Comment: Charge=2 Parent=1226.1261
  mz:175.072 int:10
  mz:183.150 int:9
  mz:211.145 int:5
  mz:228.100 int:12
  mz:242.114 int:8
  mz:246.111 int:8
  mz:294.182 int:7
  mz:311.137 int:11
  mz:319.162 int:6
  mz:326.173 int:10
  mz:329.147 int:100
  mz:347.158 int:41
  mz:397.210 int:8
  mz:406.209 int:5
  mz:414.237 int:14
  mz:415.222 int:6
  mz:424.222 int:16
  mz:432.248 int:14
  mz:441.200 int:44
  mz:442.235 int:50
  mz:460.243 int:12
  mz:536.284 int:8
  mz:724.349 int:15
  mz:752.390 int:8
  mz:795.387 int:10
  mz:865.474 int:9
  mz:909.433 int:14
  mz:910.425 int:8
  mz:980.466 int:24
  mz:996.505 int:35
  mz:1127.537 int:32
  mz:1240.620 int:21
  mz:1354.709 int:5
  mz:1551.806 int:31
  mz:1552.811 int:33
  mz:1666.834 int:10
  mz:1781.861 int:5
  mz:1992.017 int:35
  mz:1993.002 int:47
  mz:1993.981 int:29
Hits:
- SSATIPLDDPTLLFANAGMNQFK [0.99]
Modified residues: none; Monoisotopic mass: 2450.2152 Da; Error: +9.2 ppm; Backbone bonds with an ion: 15 of 22; Protein match: Alanine--tRNA ligase, cytoplasmic (AARS1, P49588); Position in protein: 28-50; Observed mass: 2450.238 Da; Stretches of unproven order: P6-L7, P10-L12, G18-M19, N20-Q21, F22-K23
Explained peaks: b2 175.072, int(IP-CO) 183.150, int(IP) 211.145, b3-H2O 228.100, b3 246.111, y2 294.182, a4 319.162, int(PLD) 326.173, b4-H2O 329.147, b4 347.158, a5 432.248, int(PLDD) 441.200, b5-H2O 442.235, b5 460.243, y4 536.284, y6 724.349, y7 795.387, y8 909.433, y9 980.466, y18++ 996.505, y10 1127.537, y11 1240.620, y14 1551.806, y14 13C 1552.811, y15 1666.834, y16 1781.861, y18 1992.017

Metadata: The biological material was derived from Homo sapiens. Sample details: method: Q Exactive, LC-MS/MS. Tandem mass spectra were obtained by HCD.